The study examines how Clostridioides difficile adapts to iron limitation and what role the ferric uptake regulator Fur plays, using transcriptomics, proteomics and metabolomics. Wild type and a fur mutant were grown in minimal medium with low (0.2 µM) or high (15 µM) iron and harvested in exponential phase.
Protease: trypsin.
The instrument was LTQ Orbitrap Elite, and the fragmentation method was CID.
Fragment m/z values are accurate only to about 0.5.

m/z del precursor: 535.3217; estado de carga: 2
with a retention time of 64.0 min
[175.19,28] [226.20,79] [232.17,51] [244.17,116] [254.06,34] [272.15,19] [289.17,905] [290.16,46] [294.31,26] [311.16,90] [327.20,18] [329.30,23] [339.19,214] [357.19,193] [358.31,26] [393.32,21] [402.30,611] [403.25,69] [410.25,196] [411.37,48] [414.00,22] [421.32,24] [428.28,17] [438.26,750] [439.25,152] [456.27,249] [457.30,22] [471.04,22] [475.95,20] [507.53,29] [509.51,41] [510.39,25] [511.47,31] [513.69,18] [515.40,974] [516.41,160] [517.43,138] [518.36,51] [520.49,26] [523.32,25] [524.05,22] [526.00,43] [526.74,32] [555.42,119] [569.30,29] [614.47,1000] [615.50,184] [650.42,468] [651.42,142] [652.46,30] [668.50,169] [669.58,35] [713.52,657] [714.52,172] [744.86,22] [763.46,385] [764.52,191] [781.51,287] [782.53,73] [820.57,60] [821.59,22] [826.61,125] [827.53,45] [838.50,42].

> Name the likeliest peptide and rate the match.
ENIVVLLGGR
Confidence in the match: very high, 99%

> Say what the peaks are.
* 614.47 = y6
* 515.40 = y5
* 289.17 = y3
* 438.26 = b4-H2O
* 713.52 = y7
* 402.30 = y4
* 650.42 = b6-H2O
* 763.46 = b7-H2O
* 781.51 = b7
* 456.27 = b4
* 339.19 = b3-H2O
* 357.19 = b3
* 615.50 = y6 isotope
* 714.52 = y7 isotope
* 668.50 = b6
* 516.41 = y5 isotope
* 826.61 = y8
* 555.42 = b5
* 244.17 = b2
* 226.20 = b2-H2O
* 782.53 = b7 isotope
* 403.25 = y4 isotope
* 820.57 = b8-H2O
* 232.17 = y2
* 827.53 = y8 isotope
* 838.50 = b8
* 669.58 = b6 isotope
* 175.19 = y1
* 358.31 = b3 isotope
* 329.30 = a3
* 457.30 = b4 isotope
* 272.15 = y3-NH3
* 428.28 = a4

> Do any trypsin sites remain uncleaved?
None present.

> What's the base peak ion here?
Peak m/z 614.47 -> y6: the last 6 residues (VLLGGR), charge 1+.

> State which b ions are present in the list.
b2, b3, b4, b5, b6, b7 and b8.

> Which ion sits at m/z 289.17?
The ion at m/z 289.17 is y3, corresponding to the last 3 residues (GGR), charge 1+.